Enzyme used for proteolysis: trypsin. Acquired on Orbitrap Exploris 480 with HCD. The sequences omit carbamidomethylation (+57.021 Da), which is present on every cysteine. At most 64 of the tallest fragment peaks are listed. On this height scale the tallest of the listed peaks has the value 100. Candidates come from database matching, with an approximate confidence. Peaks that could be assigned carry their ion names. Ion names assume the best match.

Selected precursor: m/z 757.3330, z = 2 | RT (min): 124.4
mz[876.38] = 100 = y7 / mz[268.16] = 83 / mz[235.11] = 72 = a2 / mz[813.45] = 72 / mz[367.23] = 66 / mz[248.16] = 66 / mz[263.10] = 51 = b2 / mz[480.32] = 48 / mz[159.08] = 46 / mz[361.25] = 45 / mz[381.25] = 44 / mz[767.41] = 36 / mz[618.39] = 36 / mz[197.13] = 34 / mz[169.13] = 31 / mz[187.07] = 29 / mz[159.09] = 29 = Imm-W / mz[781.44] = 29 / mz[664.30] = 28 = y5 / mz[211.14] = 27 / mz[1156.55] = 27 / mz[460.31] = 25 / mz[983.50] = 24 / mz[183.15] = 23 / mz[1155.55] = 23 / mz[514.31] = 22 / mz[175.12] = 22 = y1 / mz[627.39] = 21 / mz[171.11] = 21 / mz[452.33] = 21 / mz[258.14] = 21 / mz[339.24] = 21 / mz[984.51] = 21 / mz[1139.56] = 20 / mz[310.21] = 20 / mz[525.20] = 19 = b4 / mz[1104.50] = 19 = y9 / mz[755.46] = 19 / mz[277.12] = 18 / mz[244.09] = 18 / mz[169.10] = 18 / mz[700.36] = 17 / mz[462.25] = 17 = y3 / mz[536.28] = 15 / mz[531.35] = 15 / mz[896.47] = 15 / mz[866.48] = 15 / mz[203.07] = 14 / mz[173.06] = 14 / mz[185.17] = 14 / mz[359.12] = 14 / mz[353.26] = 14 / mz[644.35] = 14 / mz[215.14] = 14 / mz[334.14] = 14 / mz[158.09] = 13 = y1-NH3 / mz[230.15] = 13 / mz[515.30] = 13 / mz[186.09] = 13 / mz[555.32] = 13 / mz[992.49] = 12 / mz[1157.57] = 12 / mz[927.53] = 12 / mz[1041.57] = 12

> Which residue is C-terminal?
Arginine (R).

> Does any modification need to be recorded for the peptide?
No reportable modification.

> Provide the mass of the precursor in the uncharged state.
1512.651 Da, found by subtracting 1.00728 from the m/z and multiplying the difference by 2.

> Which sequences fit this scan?
DFFDIPDSDWTR (confident)

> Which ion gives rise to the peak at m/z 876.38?
It is y7 at m/z 876.38: the last 7 residues (PDSDWTR), charge 1+.

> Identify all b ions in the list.
b2 and b4.

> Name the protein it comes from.
Short-chain dehydrogenase/reductase SDR (Rmet_4076, Q1LFY2), residues 97 to 108.

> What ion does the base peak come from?
That peak, m/z 876.38, is y7: the last 7 residues (PDSDWTR), charge 1+.